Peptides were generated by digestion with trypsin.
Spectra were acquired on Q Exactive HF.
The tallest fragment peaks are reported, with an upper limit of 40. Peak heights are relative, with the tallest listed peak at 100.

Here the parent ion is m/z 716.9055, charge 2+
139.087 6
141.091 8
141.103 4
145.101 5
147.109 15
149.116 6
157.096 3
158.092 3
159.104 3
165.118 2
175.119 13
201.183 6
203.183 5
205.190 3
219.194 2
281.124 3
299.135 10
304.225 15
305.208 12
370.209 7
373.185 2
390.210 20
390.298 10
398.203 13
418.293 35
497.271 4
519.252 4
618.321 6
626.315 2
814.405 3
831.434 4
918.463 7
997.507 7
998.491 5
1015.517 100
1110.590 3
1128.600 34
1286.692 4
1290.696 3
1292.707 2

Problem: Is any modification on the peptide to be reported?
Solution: Yes - an iTRAQ 8-plex tag on the N-terminus.

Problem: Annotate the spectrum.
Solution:
| m/z | ion |
|---|---|
| 175.119 | y1 |
| 390.210 | y4 |
| 519.252 | y5 |
| 618.321 | y6 |
| 831.434 | y8 |
| 918.463 | y9 |
| 1015.517 | y10 |
| 418.293 | b1 |
| 158.092 | y1-NH3 |
| 373.185 | y4-NH3 |
| 814.405 | y8-NH3 |
| 997.507 | y10-H2O |
| 998.491 | y10-NH3 |
| 390.298 | a1 |
| 281.124 | int PSN-H2O |
| 299.135 | int PSN |
| 398.203 | int PSNV |
| 497.271 | int PSNVV |
| 626.315 | int PSNVVE |

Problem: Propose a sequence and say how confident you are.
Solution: [+304.2054]-LPSNVVEGSAR
Match confidence: 99%
Not ruled out: none found

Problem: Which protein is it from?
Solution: Uncharacterized protein (LOC102175560, A0A452ETX9), residues 954 to 964; the same sequence is also encoded elsewhere (other genes: 1).